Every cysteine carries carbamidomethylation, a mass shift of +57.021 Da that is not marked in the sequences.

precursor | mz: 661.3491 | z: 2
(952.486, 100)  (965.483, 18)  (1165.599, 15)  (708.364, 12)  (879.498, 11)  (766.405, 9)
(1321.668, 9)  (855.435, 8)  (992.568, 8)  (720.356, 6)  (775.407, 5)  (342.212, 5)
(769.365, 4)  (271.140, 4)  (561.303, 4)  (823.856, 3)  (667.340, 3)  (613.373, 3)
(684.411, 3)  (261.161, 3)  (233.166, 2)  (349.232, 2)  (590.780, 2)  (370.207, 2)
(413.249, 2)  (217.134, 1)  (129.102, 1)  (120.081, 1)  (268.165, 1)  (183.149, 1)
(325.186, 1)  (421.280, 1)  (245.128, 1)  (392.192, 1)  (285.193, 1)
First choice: GVGGVPFFTVEGR
Confidence in the match: confident
Modifications: none
Chemical formula: C61H92N16O17
Calculated monoisotopic mass: 1320.6826 Da
Error: +0.8 ppm
From protein: DSBA-like thioredoxin domain-containing protein (CHLRE_12g553700v5, A0A2K3D5Y7)
Location: 181-193
Taxon: Chlamydomonas reinhardtii
Neutral mass: 1320.684 Da
Identified fragments: 561.30 -> y5, 708.36 -> y6, 855.44 -> y7, 952.49 -> y8, 1165.60 -> y11, 271.14 -> b4, 370.21 -> b5, 129.10 -> a2, 342.21 -> a5, 217.13 -> int PF-CO, 245.13 -> int PF, 120.08 -> imm F

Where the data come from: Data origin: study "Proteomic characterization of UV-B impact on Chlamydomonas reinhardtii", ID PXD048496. The sample derives from Chlamydomonas reinhardtii. Recorded for this sample: material: cells, membrane-enriched pellet; treatment: UV-B; time: 16 h; medium: High Salt Medium. The protease here was trypsin. Tandem mass spectra were obtained on Q Exactive HF.